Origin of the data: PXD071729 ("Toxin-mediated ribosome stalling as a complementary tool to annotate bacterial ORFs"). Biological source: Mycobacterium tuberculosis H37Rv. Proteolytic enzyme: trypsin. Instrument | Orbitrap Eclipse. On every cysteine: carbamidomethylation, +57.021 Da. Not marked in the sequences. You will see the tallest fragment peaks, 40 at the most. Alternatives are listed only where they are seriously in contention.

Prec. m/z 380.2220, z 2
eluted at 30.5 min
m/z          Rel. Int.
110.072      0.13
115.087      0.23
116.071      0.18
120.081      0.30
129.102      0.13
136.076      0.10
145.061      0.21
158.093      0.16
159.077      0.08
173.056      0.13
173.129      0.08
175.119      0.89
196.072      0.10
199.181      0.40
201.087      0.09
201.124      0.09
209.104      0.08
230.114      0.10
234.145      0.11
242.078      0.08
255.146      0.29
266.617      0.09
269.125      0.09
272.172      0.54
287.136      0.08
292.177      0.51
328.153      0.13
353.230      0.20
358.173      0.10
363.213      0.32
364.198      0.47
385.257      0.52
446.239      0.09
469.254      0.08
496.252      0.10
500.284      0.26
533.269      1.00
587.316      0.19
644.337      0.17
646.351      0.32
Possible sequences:
1) ILSAAER | almost certain
PTMs: none
Formula: C32H58N10O11
Calculated mass: 758.4287 Da
Error: +1.0 ppm
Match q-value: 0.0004
Protein match: Probable glutamine-binding lipoprotein GlnH (GLNBP) (glnH, P96257)
Precursor neutral mass: 758.429 Da
Order not fixed by the main ion series: A4-E6
Peak annotations: 158.09 = y1-NH3; 175.12 = y1; 199.18 = a2; 230.11 = internal-SAA; 287.14 = y2-NH3; 358.17 = y3-NH3; 446.24 = y4; 533.27 = y5; 646.35 = y6